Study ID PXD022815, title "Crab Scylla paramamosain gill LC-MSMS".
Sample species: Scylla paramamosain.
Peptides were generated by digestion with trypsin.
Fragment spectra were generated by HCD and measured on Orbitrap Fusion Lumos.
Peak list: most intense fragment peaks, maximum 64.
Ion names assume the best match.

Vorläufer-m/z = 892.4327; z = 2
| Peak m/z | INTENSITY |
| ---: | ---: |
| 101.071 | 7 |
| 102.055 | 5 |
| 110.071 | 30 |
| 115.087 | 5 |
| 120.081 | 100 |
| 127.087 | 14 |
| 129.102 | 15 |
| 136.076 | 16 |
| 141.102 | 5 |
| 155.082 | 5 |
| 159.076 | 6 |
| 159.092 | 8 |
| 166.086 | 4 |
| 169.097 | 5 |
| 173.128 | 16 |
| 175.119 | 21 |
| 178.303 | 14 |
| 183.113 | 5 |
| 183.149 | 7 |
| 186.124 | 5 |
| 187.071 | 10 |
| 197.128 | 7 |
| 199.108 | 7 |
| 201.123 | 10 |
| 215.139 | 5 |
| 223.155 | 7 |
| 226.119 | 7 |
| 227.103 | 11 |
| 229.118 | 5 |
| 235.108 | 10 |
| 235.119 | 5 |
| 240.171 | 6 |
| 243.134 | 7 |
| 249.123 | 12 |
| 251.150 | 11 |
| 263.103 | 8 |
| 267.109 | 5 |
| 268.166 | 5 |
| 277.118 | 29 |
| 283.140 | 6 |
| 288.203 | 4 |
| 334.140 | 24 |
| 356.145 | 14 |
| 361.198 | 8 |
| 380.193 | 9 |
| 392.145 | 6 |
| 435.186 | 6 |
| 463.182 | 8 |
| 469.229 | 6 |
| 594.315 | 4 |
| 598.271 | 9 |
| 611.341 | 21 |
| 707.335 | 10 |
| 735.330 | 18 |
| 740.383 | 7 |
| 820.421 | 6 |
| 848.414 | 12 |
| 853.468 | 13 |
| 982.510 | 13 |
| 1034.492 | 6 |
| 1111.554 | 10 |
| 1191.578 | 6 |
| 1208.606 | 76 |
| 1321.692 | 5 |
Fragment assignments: y1 +R = 175.12, y2 +W = 361.20, y4 +HL = 611.34, y5 +E = 740.38, y6 +L = 853.47, y7 +E = 982.51, y8 +E = 1111.55, y9 +P = 1208.61, y10 +I = 1321.69, b2 +AD = 187.07, b3 +F = 334.14, b4 +E = 463.18, y4-17 = 594.32, y9-17 = 1191.58, a2 = 159.08, a4 = 435.19, int. PE-28 = 199.11, int. EI-28 = 215.14, int. HL-28 = 223.16, int. PE = 227.10, int. DF-28 = 235.11, int. EI = 243.13, int. FE-28 = 249.12, int. HL = 251.15, int. DF = 263.10, int. EH = 267.11, int. FE = 277.12, int. PEE = 356.15, int. LEH = 380.19, int. DFE = 392.15, int. EIPE = 469.23, int. PEELE = 598.27, int. PEELEH = 735.33, immonium E = 102.06, immonium H = 110.07, immonium F = 120.08, immonium W = 159.09
Possible sequences: {"ADFEIPEELEHLWR": "99%"}
Molecular formula: C82H118N20O25
Matched intensity: 72%
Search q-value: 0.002
Species: Scylla paramamosain
Termini: one end was not made by the enzyme
Order taken from the database: A1-D2, H11-L12